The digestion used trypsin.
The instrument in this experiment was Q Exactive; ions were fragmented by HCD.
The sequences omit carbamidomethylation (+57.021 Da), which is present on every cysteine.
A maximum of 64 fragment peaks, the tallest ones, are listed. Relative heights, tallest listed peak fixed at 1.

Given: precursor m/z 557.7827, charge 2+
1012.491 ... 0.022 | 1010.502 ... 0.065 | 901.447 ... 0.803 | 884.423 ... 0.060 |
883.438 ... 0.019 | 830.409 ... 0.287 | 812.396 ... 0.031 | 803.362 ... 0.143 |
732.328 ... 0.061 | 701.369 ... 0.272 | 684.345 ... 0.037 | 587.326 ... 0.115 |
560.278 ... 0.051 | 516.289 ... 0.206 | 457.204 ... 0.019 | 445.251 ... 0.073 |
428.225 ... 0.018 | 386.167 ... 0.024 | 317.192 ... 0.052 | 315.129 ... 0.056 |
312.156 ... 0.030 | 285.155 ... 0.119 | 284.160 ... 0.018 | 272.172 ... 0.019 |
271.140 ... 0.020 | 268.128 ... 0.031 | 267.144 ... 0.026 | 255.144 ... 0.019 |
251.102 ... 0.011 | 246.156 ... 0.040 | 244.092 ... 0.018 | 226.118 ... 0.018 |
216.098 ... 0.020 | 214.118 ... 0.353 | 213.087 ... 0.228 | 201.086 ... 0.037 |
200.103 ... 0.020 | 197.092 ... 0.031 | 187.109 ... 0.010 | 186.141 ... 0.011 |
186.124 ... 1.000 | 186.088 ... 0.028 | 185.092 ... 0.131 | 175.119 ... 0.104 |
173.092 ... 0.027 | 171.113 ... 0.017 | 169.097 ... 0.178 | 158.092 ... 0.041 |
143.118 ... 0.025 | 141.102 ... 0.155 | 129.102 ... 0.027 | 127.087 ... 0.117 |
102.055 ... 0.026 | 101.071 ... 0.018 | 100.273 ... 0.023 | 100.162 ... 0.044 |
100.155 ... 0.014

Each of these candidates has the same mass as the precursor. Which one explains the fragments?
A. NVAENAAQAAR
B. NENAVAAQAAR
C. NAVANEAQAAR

It is A, NVAENAAQAAR. The number of matched b and y ions is 11 for A, 7 for B and 8 for C.

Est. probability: 99%
Assignments:
- 186.124: a2
- 901.447: y9
- 214.118: b2
- 830.409: y8
- 701.369: y7
- 516.289: y5
- 285.155: b3
- 587.326: y6
- 175.119: y1
- 445.251: y4
- 884.423: y9-NH3
- 315.129: internal-AEN
- 317.192: y3
- 158.092: y1-NH3
- 246.156: y2
- 684.345: y7-NH3
- 201.086: internal-AE
- 197.092: b2-NH3
- 268.128: b3-NH3
- 812.396: y8-H2O
- 186.088: internal-NA
- 173.092: internal-AE-CO
- 267.144: b3-H2O
- 102.055: Imm-E
- 143.118: internal-VA-CO
- 386.167: internal-AENA
- 200.103: internal-AQ
- 271.140: internal-AAQ
- 216.098: internal-EN-CO
- 883.438: y9-H2O
- 101.071: Imm-Q
- 428.225: y4-NH3
- 244.092: internal-EN
- 171.113: internal-VA